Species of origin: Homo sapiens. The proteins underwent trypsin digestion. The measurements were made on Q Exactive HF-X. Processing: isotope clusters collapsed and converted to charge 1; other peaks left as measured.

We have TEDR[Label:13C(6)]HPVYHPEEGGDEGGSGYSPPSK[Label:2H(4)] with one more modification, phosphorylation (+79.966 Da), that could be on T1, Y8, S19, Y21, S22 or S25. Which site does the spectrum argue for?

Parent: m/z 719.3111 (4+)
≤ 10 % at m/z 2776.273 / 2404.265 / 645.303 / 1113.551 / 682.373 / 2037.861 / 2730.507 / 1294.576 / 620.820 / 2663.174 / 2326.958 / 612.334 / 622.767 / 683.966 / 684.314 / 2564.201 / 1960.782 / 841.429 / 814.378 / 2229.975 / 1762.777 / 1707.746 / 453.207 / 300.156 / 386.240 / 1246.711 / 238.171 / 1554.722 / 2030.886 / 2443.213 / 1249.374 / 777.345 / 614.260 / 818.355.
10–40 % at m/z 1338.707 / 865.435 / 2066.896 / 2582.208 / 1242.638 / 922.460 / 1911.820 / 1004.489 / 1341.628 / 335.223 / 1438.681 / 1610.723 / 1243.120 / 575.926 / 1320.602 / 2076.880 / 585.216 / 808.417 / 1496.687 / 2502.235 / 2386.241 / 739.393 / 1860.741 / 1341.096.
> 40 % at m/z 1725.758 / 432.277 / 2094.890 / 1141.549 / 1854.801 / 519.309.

Looking at y6 at 682.373 and y7 at 739.393, the match is with S19, not with Y21. It is S19, and not S22, that fits y5 at 519.309, y6 at 682.373 and y7 at 739.393. The evidence from y3 at 335.223, y4 at 432.277 and y5 at 519.309 fits S19 and not S25. Site: S19. Peptide: TEDR[Label:13C(6)]HPVYHPEEGGDEGGS[Phospho]GYSPPSK[Label:2H(4)].

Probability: 0.99
What each peak is: 238.171 [y2], 335.223 [y3], 432.277 [y4], 519.309 [y5], 575.926 [b15^3], 585.216 [PEEGGD internal], 645.303 [b5], 682.373 [y6], 739.393 [y7], 808.417 [y8-98], 818.355 [y17-98^2], 841.429 [b7], 865.435 [y9-98], 922.460 [y10-98], 1004.489 [b8], 1113.551 [a9], 1141.549 [b9], 1496.687 [b12], 1610.723 [b14], 1707.746 [b15-18], 1725.758 [b15], 1854.801 [b16], 1911.820 [b17], 2037.861 [b19-98], 2094.890 [b20-98]